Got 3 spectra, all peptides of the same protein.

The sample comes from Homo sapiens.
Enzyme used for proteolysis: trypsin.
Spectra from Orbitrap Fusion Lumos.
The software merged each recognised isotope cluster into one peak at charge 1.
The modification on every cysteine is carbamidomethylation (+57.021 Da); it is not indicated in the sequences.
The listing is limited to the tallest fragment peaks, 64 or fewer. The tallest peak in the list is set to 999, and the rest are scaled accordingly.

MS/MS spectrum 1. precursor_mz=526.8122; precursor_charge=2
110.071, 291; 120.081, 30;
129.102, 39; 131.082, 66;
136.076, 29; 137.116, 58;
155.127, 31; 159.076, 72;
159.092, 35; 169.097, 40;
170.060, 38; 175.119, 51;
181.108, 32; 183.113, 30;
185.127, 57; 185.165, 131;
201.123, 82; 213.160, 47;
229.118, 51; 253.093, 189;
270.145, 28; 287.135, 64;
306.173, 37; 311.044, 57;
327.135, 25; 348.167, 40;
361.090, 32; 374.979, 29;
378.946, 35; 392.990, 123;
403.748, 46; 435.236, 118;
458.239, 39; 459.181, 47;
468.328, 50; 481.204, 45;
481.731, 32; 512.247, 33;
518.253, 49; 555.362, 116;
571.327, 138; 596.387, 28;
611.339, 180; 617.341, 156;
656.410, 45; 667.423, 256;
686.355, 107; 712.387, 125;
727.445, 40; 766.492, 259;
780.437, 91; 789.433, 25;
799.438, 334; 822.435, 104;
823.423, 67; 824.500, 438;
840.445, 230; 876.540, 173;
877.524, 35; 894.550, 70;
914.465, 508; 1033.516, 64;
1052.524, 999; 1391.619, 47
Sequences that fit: {"SAQVAQSLLK(+8)": "very high"}
Identified fragments:
* 155.13 = y1
* 468.33 = y4
* 596.39 = y5
* 667.42 = y6
* 766.49 = y7
* 894.55 = y8
* 159.08 = b2
* 287.14 = b3
* 137.12 = y1-H2O
* 876.54 = y8-H2O
* 877.52 = y8-NH3
* 131.08 = a2

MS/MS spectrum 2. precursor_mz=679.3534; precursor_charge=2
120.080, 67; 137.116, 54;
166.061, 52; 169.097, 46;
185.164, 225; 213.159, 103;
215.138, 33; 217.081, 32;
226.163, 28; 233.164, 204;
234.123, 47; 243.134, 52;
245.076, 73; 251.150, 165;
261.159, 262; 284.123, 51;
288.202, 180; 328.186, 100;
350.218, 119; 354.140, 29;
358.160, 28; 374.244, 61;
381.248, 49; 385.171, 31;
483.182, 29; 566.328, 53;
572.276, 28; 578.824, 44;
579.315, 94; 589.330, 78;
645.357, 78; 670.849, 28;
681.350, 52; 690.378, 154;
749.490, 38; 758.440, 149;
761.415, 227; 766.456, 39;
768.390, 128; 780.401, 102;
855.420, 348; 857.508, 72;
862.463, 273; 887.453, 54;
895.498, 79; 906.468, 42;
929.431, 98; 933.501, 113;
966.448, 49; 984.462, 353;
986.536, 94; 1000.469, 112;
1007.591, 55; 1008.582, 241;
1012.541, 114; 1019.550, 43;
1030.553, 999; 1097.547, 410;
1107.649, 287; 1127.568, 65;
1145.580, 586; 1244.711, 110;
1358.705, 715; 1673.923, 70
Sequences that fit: {"LFLESSDANPVR(+10)": "very high"}
Identified fragments:
* 381.25 = y3
* 566.33 = y5
* 681.35 = y6
* 768.39 = y7
* 855.42 = y8
* 984.46 = y9
* 1097.55 = y10
* 261.16 = b2
* 374.24 = b3
* 966.45 = y9-H2O
* 233.16 = a2
* 120.08 = Imm-F

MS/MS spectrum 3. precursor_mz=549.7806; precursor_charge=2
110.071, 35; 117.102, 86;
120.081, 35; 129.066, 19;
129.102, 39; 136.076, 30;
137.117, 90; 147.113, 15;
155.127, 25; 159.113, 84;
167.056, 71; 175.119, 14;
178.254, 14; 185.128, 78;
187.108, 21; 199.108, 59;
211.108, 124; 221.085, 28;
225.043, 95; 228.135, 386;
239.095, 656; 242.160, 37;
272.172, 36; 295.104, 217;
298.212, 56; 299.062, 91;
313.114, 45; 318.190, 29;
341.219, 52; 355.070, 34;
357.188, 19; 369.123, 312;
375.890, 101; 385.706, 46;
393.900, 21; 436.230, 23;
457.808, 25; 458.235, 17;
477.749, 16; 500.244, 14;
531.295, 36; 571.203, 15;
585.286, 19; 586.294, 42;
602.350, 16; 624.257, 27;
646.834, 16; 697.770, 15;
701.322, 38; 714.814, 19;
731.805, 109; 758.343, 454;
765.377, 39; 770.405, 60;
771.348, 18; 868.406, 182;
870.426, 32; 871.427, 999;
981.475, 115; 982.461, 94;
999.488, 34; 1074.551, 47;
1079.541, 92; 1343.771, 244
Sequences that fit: {"VQLGDQTDSK(+8)": "very high"}
Identified fragments:
* 155.13 = y1
* 242.16 = y2
* 357.19 = y3
* 458.24 = y4
* 586.29 = y5
* 701.32 = y6
* 758.34 = y7
* 871.43 = y8
* 999.49 = y9
* 500.24 = y9^2+
* 228.14 = b2
* 341.22 = b3
* 137.12 = y1-H2O
* 981.48 = y9-H2O
* 982.46 = y9-NH3
* 211.11 = b2-NH3

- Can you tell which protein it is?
  Midasin (MDN1, Q9NU22).